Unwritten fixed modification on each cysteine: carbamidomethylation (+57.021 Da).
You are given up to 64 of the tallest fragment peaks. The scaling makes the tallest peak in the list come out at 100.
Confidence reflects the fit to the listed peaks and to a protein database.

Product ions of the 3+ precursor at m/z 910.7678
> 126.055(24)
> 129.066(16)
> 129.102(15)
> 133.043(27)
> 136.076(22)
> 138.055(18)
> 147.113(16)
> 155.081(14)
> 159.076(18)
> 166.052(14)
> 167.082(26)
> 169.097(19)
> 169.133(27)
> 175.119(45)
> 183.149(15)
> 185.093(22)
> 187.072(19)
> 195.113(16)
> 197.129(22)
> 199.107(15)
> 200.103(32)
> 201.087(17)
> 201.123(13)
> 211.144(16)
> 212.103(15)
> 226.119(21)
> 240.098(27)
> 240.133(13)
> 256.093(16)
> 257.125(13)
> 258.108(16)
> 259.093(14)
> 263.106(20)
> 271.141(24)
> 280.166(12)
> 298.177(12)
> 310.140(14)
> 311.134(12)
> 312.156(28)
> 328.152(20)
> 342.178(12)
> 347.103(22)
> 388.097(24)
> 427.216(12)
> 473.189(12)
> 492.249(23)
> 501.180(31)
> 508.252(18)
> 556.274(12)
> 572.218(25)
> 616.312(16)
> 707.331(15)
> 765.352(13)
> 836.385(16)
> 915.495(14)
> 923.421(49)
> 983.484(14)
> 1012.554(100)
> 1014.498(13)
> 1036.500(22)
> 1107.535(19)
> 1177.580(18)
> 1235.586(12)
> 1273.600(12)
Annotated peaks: 923.42 -> y8, 175.12 -> y1, 200.10 -> b2, 240.10 -> AEG-H2O internal, 271.14 -> b3, 1036.50 -> y9, 226.12 -> y3^2, 1107.54 -> y10, 508.25 -> y4, 836.39 -> y7, 258.11 -> AEG internal, 765.35 -> y6, 342.18 -> b4, 1235.59 -> y11
Peptide call: AQAAQAQQLAEGAEQQALSAQEGFER, probability 0.90
Mods: none; Molecular formula: C113H180N36O43; Theoretical neutral mass: 2729.3005 Da; Precursor error: -6.9 ppm; Intensity explained: 25%; Backbone bonds with an ion: 12 of 25; Protein match: Laminin subunit beta 3 (LAMB3, A0ABI7W7U6); Residues: 1055-1080; Organism: Felis catus; Precursor neutral mass: 2729.282 Da; Order not fixed by the main ion series: A1-Q2, Q5-Q15, Q21-E22, F24-E25

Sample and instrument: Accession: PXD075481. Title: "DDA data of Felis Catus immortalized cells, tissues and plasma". Material from Felis catus was analysed. Sample details: material: brain tissue; health: healthy. Enzymatic digestion was performed using trypsin. Fragment spectra were generated by HCD and measured on Q Exactive HF.